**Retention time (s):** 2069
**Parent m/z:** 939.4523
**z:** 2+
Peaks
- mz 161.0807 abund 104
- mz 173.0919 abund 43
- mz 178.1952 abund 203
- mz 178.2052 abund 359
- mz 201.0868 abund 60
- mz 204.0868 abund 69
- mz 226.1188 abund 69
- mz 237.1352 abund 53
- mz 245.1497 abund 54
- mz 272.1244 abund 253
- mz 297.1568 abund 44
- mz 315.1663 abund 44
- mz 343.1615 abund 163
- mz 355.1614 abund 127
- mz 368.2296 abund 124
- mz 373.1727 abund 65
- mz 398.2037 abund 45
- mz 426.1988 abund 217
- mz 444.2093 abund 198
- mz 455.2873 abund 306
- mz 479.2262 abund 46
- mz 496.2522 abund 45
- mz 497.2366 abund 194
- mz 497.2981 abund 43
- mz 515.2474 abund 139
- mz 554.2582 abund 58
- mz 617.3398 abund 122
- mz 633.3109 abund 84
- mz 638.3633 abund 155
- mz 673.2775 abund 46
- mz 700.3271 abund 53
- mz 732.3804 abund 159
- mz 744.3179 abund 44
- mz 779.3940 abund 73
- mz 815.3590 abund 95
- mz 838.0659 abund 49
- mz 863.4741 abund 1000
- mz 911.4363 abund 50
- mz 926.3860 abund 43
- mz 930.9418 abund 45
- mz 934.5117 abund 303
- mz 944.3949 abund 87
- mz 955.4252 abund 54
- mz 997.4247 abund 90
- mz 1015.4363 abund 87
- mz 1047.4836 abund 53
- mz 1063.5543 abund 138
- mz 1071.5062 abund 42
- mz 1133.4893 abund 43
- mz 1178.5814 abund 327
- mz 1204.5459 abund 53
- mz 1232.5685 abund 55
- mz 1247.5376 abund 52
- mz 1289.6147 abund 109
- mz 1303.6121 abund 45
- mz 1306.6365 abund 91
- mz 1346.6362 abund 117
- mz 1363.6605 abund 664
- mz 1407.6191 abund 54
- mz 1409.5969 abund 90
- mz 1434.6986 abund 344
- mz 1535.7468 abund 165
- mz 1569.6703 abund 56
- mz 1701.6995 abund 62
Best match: AAEATAGQDEAPQGNVHVL - almost certain, 99%
Modified residues: none
Molecular formula: C78H124N24O30
Monoisotopic mass: 1876.8915 Da
Error: -0.8 ppm
Bond coverage: 11 of 18
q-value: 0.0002
Source protein: Uncharacterized protein (LOC112283607, A0A2K1KEH9)
Protein positions: 69-87
Taxon: Physcomitrium patens
Precursor neutral mass: 1876.890 Da
Order not shown by the fragments: A1-E3, P12-Q13, G14-V16, H17-L19
Peak assignments: 173.0919 (internal-AT); 201.0868 (internal-AE); 226.1188 (internal-PQ); 237.1352 (internal-VH); 272.1244 (b3); 297.1568 (internal-APQ); 315.1663 (a4); 343.1615 (b4); 368.2296 (y3); 373.1727 (internal-AEAT); 426.1988 (b5-H2O); 444.2093 (b5); 496.2522 (internal-PQGNV); 497.2366 (b6-H2O); 515.2474 (b6); 554.2582 (b7-H2O); 633.3109 (internal-PQGNVH); 638.3633 (y6); 700.3271 (b8); 815.3590 (b9); 863.4741 (y8); 926.3860 (b10-H2O); 930.9418 (precursor-NH3²⁺); 934.5117 (y9); 944.3949 (b10); 997.4247 (b11-H2O); 1015.4363 (b11); 1063.5543 (y10); 1178.5814 (y11); 1289.6147 (y12-NH3); 1306.6365 (y12); 1346.6362 (y13-NH3); 1363.6605 (y13); 1434.6986 (y14); 1535.7468 (y15)

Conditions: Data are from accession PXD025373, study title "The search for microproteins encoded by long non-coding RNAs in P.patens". organism=Physcomitrium patens. Experimental condition: material: gametophore; extract: endogenous peptides. The analysis was done without digesting the sample with a protease. Mass spectrometer Q Exactive HF, fragmentation HCD.